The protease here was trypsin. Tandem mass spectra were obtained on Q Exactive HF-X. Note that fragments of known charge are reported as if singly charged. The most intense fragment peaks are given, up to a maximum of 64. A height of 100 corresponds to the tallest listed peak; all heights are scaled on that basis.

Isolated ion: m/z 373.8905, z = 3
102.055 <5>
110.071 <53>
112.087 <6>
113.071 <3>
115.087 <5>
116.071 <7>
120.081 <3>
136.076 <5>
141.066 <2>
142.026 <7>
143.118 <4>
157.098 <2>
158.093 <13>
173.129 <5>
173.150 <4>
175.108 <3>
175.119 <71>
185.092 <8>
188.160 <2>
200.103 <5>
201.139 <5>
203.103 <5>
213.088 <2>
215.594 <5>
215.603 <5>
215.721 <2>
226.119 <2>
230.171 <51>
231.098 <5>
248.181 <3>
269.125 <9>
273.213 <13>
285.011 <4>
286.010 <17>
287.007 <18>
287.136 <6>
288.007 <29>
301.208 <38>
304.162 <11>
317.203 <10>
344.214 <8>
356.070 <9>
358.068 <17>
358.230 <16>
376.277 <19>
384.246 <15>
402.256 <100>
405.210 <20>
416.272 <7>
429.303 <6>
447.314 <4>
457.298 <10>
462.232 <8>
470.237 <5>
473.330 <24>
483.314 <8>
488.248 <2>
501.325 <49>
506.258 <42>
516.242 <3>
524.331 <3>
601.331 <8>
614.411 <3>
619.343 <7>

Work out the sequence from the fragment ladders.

Precursor at m/z 373.8905 and 3+, hence neutral mass 1118.650 Da.

Stepping through the y ions from the C-terminus, beginning from water plus a proton (19.018):
y1 175.119: +156.101 = R
y2 304.162: +129.043 = E
y3 405.210: +101.048 = T
y4 506.258: +101.048 = T
y5 619.343: +113.085 = L/I
Beyond the last y ion, up to the whole peptide (MH+): 500.31 = a gap, not read here

b series, read from the N-terminus, beginning at a proton (1.007):
b1 301.208: +300.201 = A with the terminal +229.16
b2 402.256: +101.048 = T
b3 501.325: +99.069 = V
b4 614.411: +113.086 = L/I

Peptide matched to the spectrum: [TMT6plex]-ATVLTTER, computed mass 1118.650 Da. The ladders do not distinguish L from I.

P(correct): 99%
Matched peaks: 402.26 b2 | 175.12 y1 | 230.17 tag ion | 501.33 b3 | 506.26 y4 | 301.21 b1 | 473.33 a3 | 405.21 y3 | 384.25 b2-H2O | 273.21 a1 | 158.09 y1-NH3 | 304.16 y2 | 601.33 y5-H2O | 483.31 b3-H2O | 185.09 int TT-H2O | 619.34 y5 | 287.14 y2-NH3 | 112.09 immonium R-NH3 | 102.06 immonium E | 203.10 int TT | 231.10 int TE | 175.11 int TT-CO | 614.41 b4 | 213.09 int TE-H2O | 488.25 y4-H2O